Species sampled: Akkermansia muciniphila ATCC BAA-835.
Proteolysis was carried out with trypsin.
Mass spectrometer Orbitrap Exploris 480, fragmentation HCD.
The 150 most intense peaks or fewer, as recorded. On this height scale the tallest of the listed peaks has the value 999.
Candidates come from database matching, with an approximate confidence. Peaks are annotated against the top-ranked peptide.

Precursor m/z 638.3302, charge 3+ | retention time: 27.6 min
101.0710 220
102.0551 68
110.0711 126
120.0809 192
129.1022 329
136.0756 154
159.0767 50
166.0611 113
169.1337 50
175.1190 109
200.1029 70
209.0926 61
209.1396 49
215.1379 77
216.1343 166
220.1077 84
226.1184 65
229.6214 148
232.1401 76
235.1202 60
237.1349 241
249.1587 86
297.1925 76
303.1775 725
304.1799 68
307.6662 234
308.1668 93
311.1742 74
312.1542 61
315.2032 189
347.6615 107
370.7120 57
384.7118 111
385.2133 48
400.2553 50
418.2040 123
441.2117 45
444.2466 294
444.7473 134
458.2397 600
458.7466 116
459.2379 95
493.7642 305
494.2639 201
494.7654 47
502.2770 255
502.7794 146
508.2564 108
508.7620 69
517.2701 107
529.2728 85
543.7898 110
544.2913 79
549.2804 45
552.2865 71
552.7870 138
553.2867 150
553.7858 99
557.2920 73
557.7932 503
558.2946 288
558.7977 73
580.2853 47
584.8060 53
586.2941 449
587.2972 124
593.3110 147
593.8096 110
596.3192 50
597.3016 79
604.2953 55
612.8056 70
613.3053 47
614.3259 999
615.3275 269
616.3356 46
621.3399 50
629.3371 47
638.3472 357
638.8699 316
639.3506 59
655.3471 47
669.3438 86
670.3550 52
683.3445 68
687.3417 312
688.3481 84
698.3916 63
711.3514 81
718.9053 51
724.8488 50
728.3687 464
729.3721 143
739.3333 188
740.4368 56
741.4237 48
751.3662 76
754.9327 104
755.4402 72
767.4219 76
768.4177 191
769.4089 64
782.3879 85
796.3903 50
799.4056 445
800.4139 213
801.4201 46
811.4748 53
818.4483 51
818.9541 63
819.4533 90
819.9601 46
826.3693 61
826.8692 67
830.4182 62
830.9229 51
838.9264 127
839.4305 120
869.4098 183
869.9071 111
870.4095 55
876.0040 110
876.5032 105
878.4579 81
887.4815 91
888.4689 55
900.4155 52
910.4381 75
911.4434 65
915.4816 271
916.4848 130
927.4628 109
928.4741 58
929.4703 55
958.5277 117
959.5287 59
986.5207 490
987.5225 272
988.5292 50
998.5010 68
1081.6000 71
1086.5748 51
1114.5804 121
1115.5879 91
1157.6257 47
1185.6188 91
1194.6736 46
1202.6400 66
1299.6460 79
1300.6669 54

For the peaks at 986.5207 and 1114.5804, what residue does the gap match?
Observed difference: 128.0597. Matching residue: glutamine (Q). Residue mass: 128.0586.

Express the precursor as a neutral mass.
Result 1911.969 Da; calc: (m/z − 1.00728) × 3.

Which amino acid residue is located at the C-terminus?
Arginine (R).

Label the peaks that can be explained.
175.1190 [y1] | 303.1775 [y2] | 418.2040 [y3] | 517.2701 [y4] | 614.3259 [y5] | 307.6662 [y5^2+] | 728.3687 [y6] | 799.4056 [y7] | 927.4628 [y8] | 998.5010 [y9] | 782.3879 [y13^2+] | 838.9264 [y14^2+] | 237.1349 [b2] | 311.1742 [b5^2+] | 768.4177 [b6] | 384.7118 [b6^2+] | 915.4816 [b7] | 986.5207 [b8] | 493.7642 [b8^2+] | 1114.5804 [b9] | 557.7932 [b9^2+] | 1185.6188 [b10] | 593.3110 [b10^2+] | 596.3192 [y5-H2O] | 597.3016 [y5-NH3] | 910.4381 [y8-NH3] | 830.4182 [y14-NH3^2+] | 549.2804 [b9-NH3^2+] | 209.1396 [a2] | 958.5277 [a8] | 1157.6257 [a10] | 200.1029 [internal AQ] | 312.1542 [internal PVD] | 101.0710 [immonium Q] | 110.0711 [immonium H] | 120.0809 [immonium F] | 304.1799 [y2 M+1] | 308.1668 [y5^2+ M+1] | 385.2133 [b6^2+ M+1] | 494.2639 [b8^2+ M+1] | 494.7654 [b8^2+ M+2] | 558.2946 [b9^2+ M+1] | 558.7977 [b9^2+ M+2] | 593.8096 [b10^2+ M+1] | 615.3275 [y5 M+1] | 616.3356 [y5 M+2] | 729.3721 [y6 M+1] | 800.4139 [y7 M+1] | 801.4201 [y7 M+2] | 830.9229 [y14-NH3^2+ M+1] | 839.4305 [y14^2+ M+1] | 911.4434 [y8-NH3 M+1] | 916.4848 [b7 M+1] | 928.4741 [y8 M+1] | 959.5287 [a8 M+1] | 987.5225 [b8 M+1] | 988.5292 [b8 M+2] | 1115.5879 [b9 M+1]

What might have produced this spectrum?
VHIRDFFAQANPVDQR
Confidence in the match: 99%
Likely co-fragmented peptide: SKVPLKDELAKGEIIELTGAPEGR (4+), giving 216.1343 [b2] | 232.1401 [y2] | 315.2032 [b3] | 529.2728 [y5] | 586.2941 [y6] | 687.3417 [y7] | 929.4703 [y9]